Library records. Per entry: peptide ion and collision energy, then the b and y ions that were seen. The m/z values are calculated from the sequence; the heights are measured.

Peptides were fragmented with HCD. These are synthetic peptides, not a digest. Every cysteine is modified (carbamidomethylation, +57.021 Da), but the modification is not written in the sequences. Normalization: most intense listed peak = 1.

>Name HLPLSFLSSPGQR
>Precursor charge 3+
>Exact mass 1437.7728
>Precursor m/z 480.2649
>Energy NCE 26
175.119 (0.030) y1
229.130 (0.270) y4++
251.150 (0.220) b2
272.646 (0.060) y5++
274.663 (0.010) b5++
348.197 (0.040) b6++
360.199 (0.060) y3
372.704 (0.020) y7++
404.739 (0.040) b7++
448.255 (0.050) b8++
457.252 (0.680) y4
461.287 (0.060) b4
544.284 (0.300) y5
548.319 (0.210) b5
631.316 (1.000) y6
695.388 (0.640) b6
744.400 (0.130) y7
808.472 (0.100) b7

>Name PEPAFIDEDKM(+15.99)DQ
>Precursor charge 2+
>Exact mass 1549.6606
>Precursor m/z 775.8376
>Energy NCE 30
147.076 (0.190) y1
227.103 (1.000) b2
262.103 (0.070) y2
324.155 (0.100) b3
395.193 (0.200) b4
409.139 (0.100) y3
537.234 (0.160) y4
542.261 (0.180) b5
578.745 (0.020) y9++
652.261 (0.130) y5
655.345 (0.080) b6
662.790 (0.820) y11++
702.803 (0.050) b12++
727.311 (0.020) y12++
770.372 (0.040) b7
781.303 (0.160) y6
896.330 (0.440) y7
1009.414 (0.300) y8
1014.441 (0.050) b9
1142.536 (0.030) b10
1156.483 (0.250) y9
1227.520 (0.110) y10
1324.573 (0.440) y11
1453.615 (0.020) y12

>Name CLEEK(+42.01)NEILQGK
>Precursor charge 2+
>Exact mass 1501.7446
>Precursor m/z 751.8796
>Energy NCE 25
147.113 (0.210) y1
204.134 (0.580) y2
274.122 (0.410) b2
332.193 (0.460) y3
403.165 (0.540) b3
445.277 (0.600) y4
532.207 (0.180) b4
558.361 (0.130) y5
671.864 (0.170) y11++
801.446 (0.690) y7
945.398 (0.120) b7
971.552 (0.460) y8
1058.482 (0.210) b8
1100.595 (0.410) y9
1171.566 (0.180) b9
1229.637 (1.000) y10
1356.646 (0.130) b11